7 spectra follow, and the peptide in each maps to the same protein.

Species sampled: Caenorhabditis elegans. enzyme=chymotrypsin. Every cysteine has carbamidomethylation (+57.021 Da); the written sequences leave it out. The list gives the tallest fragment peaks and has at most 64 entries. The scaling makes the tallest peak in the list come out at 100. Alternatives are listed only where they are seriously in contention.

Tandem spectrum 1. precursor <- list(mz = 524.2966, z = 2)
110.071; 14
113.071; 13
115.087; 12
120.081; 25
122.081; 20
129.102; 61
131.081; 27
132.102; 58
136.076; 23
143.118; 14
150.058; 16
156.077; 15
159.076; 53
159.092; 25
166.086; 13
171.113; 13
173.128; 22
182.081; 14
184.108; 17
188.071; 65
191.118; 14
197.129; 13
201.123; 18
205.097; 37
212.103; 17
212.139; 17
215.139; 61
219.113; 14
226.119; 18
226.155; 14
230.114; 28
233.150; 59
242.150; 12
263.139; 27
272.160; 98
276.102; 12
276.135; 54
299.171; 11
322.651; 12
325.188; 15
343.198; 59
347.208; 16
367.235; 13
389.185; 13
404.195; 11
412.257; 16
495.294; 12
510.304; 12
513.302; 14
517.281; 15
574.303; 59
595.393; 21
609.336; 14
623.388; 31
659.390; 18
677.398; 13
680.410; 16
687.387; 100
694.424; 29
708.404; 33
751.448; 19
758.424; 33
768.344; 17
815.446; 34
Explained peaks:
* 132.102 = y1+
* 212.103 = int AGT-H2O
* 212.139 = b2-CH4SO+
* 215.139 = y2-H2O+
* 230.114 = int AGT
* 233.150 = y2+
* 242.150 = int GIA
* 272.160 = y3-H2O+
* 276.135 = b2+
* 299.171 = int QLG
* 343.198 = y4-H2O+
* 389.185 = int M(ox)QL
* 404.195 = b3+
* 412.257 = int QLGI
* 510.304 = b5-CH4SO+
* 513.302 = y6-H2O+
* 517.281 = b4+
* 574.303 = b5+
* 623.388 = b6-CH4SO+
* 659.390 = a6+
* 687.387 = b6+
* 694.424 = b7-CH4SO+
* 751.448 = b8-CH4SO+
* 758.424 = b7+
* 815.446 = b8+
Peptide candidates:
#1 KM(ox)QLGIAGTL (0.99)

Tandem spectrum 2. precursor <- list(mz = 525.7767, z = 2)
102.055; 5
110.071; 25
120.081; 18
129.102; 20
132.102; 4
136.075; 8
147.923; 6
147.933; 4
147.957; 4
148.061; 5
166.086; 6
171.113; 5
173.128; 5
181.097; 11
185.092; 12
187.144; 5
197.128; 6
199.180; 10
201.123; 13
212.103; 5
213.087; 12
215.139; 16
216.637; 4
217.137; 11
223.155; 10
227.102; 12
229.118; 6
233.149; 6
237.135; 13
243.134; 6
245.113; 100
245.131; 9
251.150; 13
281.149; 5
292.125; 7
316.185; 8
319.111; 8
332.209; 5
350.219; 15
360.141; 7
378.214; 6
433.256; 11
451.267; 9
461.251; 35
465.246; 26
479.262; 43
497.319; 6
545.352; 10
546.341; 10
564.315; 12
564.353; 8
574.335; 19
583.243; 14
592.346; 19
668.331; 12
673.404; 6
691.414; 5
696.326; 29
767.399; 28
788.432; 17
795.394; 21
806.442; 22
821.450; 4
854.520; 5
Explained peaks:
* 102.055 = a1+
* 110.071 = immonium H
* 148.061 = y1+
* 185.092 = int DP-CO
* 213.087 = int DP
* 215.139 = a2+
* 223.155 = int HI-CO
* 227.102 = y2-H2O+
* 237.135 = int VH
* 243.134 = b2+
* 245.113 = y2+
* 251.150 = int HI
* 350.219 = int IVH
* 360.141 = y3+
* 451.267 = a4+
* 461.251 = y8++
* 465.246 = int HIVD
* 479.262 = b4+
* 564.353 = a5+
* 574.335 = b5-H2O+
* 592.346 = b5+
* 673.404 = b6-H2O+
* 691.414 = b6+
* 788.432 = b7-H2O+
* 806.442 = b7+
Peptide candidates:
#1 EIVHIVDPE (0.99)

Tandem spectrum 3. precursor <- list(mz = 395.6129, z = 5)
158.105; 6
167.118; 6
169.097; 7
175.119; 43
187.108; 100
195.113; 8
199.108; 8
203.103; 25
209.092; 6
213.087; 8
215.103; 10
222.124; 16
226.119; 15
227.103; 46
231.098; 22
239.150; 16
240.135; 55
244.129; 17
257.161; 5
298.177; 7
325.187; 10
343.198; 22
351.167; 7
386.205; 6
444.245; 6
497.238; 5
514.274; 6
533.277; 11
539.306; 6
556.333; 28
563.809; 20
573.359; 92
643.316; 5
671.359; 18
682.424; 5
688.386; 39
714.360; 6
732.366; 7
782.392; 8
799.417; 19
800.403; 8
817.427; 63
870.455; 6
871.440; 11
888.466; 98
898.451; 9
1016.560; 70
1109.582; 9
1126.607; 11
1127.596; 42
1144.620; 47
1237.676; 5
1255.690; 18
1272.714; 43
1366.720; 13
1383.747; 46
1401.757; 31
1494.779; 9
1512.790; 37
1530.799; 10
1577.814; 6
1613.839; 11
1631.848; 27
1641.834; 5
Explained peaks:
* 175.119 = y1+
* 187.108 = int DV-CO
* 203.103 = int TE-CO
* 213.087 = int TE-H2O
* 215.103 = int DV
* 226.119 = b2-H2O+
* 227.103 = b2-NH3+
* 231.098 = int TE
* 244.129 = b2+
* 257.161 = int KQ
* 325.187 = b3-H2O+
* 343.198 = b3+
* 386.205 = int EKQ
* 444.245 = b4+
* 514.274 = int DNKR
* 556.333 = y4-NH3+
* 563.809 = y9-H2O++
* 573.359 = y4+
* 671.359 = y5-NH3+
* 688.386 = y5+
* 799.417 = y6-H2O+
* 800.403 = y6-NH3+
* 817.427 = y6+
* 870.455 = y7-H2O+
* 871.440 = y7-NH3+
* 888.466 = y7+
* 1016.560 = y8+
* 1126.607 = y9-H2O+
* 1127.596 = y9-NH3+
* 1144.620 = y9+
* 1255.690 = y10-NH3+
* 1272.714 = y10+
* 1383.747 = y11-H2O+
* 1401.757 = y11+
* 1512.790 = y12-H2O+
* 1530.799 = y12+
* 1613.839 = y13-H2O+
* 1631.848 = y13+
Peptide candidates:
#1 KDVTEEKQKAEDNKRR (0.99)

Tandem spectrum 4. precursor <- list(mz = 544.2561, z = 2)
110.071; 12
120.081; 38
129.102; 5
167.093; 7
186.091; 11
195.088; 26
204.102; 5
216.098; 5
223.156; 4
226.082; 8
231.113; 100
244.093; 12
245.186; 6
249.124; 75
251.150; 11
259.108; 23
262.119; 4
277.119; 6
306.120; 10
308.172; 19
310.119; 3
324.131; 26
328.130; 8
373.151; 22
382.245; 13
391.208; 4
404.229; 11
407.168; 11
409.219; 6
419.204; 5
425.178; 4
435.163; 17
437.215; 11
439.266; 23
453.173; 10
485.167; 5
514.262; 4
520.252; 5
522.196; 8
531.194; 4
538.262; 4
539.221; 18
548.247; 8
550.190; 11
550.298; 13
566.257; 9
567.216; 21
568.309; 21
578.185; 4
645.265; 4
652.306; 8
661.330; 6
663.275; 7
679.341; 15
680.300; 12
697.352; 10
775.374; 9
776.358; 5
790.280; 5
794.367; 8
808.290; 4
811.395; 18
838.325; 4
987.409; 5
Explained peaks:
* 110.071 = immonium H
* 120.081 = immonium F
* 245.186 = y2+
* 249.124 = a2+
* 259.108 = b2-H2O+
* 277.119 = b2+
* 306.120 = int EGH-H2O
* 308.172 = int GHL
* 324.131 = int EGH
* 373.151 = b3-H2O+
* 382.245 = y3+
* 437.215 = int EGHL
* 439.266 = y4+
* 453.173 = int EEGH
* 550.298 = y5-H2O+
* 568.309 = y5+
* 679.341 = y6-H2O+
* 697.352 = y6+
* 794.367 = y7-NH3+
* 811.395 = y7+
Peptide candidates:
#1 EFNEEGHLL (0.99)

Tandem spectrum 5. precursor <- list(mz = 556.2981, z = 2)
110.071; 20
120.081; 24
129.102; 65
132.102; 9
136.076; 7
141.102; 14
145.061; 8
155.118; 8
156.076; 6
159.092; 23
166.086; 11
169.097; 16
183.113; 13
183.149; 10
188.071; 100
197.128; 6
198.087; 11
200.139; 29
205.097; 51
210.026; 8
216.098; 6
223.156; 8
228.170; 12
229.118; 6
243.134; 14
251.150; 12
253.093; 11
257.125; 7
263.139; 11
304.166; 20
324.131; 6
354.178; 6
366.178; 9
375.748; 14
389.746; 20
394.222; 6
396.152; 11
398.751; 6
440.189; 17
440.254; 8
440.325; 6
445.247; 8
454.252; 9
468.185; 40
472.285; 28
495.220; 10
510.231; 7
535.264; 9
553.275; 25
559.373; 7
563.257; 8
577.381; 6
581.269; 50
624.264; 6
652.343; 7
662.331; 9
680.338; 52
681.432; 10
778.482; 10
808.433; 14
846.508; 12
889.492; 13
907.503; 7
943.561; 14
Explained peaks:
* 110.071 = immonium H
* 145.061 = b2+
* 159.092 = immonium W
* 198.087 = b3-H2O+
* 205.097 = y1+
* 216.098 = b3+
* 304.166 = y2+
* 324.131 = int ADH
* 366.178 = int DHI
* 440.189 = a5+
* 440.325 = int IVKV
* 445.247 = b9-H2O++
* 454.252 = b9++
* 468.185 = b5+
* 553.275 = a6+
* 563.257 = b6-H2O+
* 581.269 = b6+
* 652.343 = a7+
* 662.331 = b7-H2O+
* 680.338 = b7+
* 808.433 = b8+
* 889.492 = b9-H2O+
* 907.503 = b9+
Peptide candidates:
#1 GSADHIVKVW (0.99)

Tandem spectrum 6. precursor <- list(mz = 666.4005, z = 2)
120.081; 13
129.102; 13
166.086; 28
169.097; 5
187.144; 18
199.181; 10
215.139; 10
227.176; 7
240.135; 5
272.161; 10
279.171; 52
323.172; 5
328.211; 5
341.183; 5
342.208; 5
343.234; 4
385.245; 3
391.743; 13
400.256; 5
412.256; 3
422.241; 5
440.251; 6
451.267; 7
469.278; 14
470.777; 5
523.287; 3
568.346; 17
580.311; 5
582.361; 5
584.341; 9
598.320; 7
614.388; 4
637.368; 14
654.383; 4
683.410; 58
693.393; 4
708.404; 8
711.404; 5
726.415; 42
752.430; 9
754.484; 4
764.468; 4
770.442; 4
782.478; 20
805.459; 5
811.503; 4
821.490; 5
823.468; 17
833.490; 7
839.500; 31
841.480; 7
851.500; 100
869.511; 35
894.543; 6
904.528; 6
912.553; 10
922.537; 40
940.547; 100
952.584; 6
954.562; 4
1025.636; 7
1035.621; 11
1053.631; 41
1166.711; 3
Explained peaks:
* 120.081 = immonium F
* 166.086 = y1+
* 187.144 = a2+
* 199.181 = int IL-CO
* 215.139 = b2+
* 227.176 = int IL
* 272.161 = int SAI
* 279.171 = y2+
* 341.183 = int GPSV
* 342.208 = b7++
* 343.234 = b3+
* 385.245 = int SAIL
* 391.743 = b8++
* 400.256 = b4+
* 470.777 = b10++
* 584.341 = b6+
* 683.410 = b7+
* 754.484 = a8+
* 764.468 = b8-H2O+
* 782.478 = b8+
* 851.500 = b9-H2O+
* 869.511 = b9+
* 912.553 = a10+
* 922.537 = b10-H2O+
* 940.547 = b10+
* 1025.636 = a11+
* 1035.621 = b11-H2O+
* 1053.631 = b11+
* 1166.711 = b12+
Peptide candidates:
#1 TLKGPSVVSAILF (0.99)

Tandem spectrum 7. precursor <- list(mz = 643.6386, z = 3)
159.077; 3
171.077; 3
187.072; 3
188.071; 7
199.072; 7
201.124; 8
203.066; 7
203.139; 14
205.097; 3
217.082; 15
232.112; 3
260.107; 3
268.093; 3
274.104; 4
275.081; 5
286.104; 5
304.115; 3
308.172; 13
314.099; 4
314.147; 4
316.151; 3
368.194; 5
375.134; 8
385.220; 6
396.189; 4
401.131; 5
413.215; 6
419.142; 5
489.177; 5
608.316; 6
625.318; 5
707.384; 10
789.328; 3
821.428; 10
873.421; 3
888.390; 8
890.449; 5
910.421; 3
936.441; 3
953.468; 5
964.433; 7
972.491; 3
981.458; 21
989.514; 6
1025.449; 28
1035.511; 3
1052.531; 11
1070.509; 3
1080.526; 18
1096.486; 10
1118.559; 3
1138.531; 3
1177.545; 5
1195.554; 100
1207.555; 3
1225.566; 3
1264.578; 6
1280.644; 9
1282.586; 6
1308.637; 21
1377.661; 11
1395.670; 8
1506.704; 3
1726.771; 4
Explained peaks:
* 159.077 = int DA-CO
* 187.072 = int DA
* 199.072 = int SE-H2O
* 201.124 = int IS
* 203.066 = int SD
* 203.139 = y2+
* 217.082 = int SE
* 232.112 = int CV-CO
* 260.107 = int CV
* 274.104 = int SDA
* 275.081 = int NC
* 286.104 = int SES-H2O
* 304.115 = int SES
* 308.172 = b3+
* 316.151 = int DIS
* 375.134 = int CVD
* 419.142 = int SESD
* 489.177 = int DVNC
* 608.316 = b6+
* 707.384 = b7+
* 821.428 = b8+
* 953.468 = a9+
* 964.433 = b9-NH3+
* 981.458 = b9+
* 1052.531 = a10+
* 1080.526 = b10+
* 1177.545 = b11-H2O+
* 1195.554 = b11+
* 1280.644 = a12+
* 1308.637 = b12+
* 1377.661 = b13-H2O+
* 1395.670 = b13+
* 1506.704 = b14-H2O+
* 1726.771 = b16+
Peptide candidates:
#1 VAHGKDVNCVDISESDAL (0.99)

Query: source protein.
U3 small nucleolar RNA-associated protein 13 C-terminal domain-containing protein (CELE_Y53C12B.1, O18215).

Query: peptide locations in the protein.
EFNEEGHLL (116-124), GSADHIVKVW (127-136), TLKGPSVVSAILF (146-158), VAHGKDVNCVDISESDAL (474-491), KMQLGIAGTL (510-519), KDVTEEKQKAEDNKRR (635-650), EIVHIVDPE (738-746).

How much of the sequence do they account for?
A total of 85 of 793 residues (11%).